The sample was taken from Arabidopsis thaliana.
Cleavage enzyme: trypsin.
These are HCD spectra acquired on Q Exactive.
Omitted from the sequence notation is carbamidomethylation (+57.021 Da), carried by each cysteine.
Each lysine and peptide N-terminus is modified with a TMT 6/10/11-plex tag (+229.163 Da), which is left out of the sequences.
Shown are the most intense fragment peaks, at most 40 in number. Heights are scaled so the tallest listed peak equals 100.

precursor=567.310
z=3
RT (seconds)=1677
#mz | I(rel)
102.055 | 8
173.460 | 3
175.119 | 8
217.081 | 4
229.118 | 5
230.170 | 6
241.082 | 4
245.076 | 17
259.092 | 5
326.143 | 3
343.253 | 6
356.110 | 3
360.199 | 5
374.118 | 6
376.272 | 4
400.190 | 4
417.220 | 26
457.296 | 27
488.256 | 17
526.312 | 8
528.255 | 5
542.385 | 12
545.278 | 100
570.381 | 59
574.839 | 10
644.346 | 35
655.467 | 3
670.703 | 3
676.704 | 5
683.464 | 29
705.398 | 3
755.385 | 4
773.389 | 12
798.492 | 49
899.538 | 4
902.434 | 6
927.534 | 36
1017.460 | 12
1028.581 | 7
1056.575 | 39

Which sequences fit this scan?
INLLDEEVGAGGQR [99%]

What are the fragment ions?
Imm-E = 102.055 | y(1) = 175.119 | int. DE-28 = 217.081 | int. LD = 229.118 | cleaved tag = 230.170 | int. EE-18 = 241.082 | int. DE = 245.076 | int. EE = 259.092 | b(1) = 343.253 | int. DEE-18 = 356.110 | y(3) = 360.199 | int. DEE = 374.118 | y(4)-17 = 400.190 | y(4) = 417.220 | b(2) = 457.296 | y(5) = 488.256 | y(6)-17 = 528.255 | a(3) = 542.385 | y(6) = 545.278 | b(3) = 570.381 | y(7) = 644.346 | a(4) = 655.467 | b(4) = 683.464 | y(8)-18 = 755.385 | y(8) = 773.389 | b(5) = 798.492 | a(6) = 899.538 | y(9) = 902.434 | b(6) = 927.534 | y(10) = 1017.460 | a(7) = 1028.581 | b(7) = 1056.575

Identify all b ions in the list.
b1, b2, b3, b4, b5, b6 and b7.